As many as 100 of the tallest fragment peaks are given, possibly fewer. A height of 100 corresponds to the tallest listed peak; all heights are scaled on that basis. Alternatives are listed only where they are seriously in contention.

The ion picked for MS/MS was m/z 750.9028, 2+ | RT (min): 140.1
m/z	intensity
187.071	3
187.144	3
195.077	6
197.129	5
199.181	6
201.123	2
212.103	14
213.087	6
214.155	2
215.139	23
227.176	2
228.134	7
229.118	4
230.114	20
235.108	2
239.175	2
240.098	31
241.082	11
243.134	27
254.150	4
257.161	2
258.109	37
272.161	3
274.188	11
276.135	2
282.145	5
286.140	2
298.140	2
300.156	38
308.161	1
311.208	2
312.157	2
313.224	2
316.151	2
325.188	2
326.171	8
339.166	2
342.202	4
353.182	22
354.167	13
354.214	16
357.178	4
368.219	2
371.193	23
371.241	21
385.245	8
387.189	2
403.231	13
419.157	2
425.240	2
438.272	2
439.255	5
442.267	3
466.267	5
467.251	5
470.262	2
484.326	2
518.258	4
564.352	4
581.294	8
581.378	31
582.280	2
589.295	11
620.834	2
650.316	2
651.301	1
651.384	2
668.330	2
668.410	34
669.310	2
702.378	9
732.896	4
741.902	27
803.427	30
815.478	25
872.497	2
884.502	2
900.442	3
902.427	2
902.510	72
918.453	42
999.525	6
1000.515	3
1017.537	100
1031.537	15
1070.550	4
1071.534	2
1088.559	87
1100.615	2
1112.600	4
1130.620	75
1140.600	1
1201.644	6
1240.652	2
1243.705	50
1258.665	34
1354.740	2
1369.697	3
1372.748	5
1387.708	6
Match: IEGIGLDTLADEVR
Estimated confidence: 90%
Modified residues: none
Molecular formula: C64H109N17O24
Monoisotopic mass: 1499.7831 Da
Backbone bonds with an ion: 12 of 13
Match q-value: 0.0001
Protein: Glutamate synthase [NADPH] large chain (gltB, Q8KFC6)
Residues: 775-788
Neutral mass: 1499.791 Da
Stretches of unproven order: V13-R14
Labelled peaks:
a2: 215.139
int. GIG: 228.134
b2: 243.134
y2-17: 257.161
a3: 272.161
y2: 274.188
b3-18: 282.145
int. GLD: 286.140
b3: 300.156
int. EGIG: 357.178
int. GLDT: 387.189
y3: 403.231
a5: 442.267
b5: 470.262
y4: 518.258
y5: 589.295
y12-18(2+): 620.834
y6: 702.378
y7: 803.427
y8-18: 900.442
y8: 918.453
y9: 1031.537
y10-18: 1070.550
y10-17: 1071.534
y10: 1088.559
y11: 1201.644
y12-18: 1240.652
y12: 1258.665
y13-18: 1369.697
y13: 1387.708
Probable second peptide in the scan: QEIIDSFSPLPVR, 2+, precursor 750.91. Ions: b2 258.109, b3 371.193, y3 371.241, y4 484.326, y5 581.378, y6 668.410, y7 815.478, y8 902.510, y9 1017.537, y10 1130.620, y11 1243.705, y12 1372.748

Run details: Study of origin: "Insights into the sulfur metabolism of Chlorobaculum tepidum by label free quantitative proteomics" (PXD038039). The sample originates from Chlorobaculum tepidum TLS. Recorded for this sample: material: whole cell lysate; time: 40 hours post incubation. The protease used was trypsin. The technique used to fragment the peptides was HCD.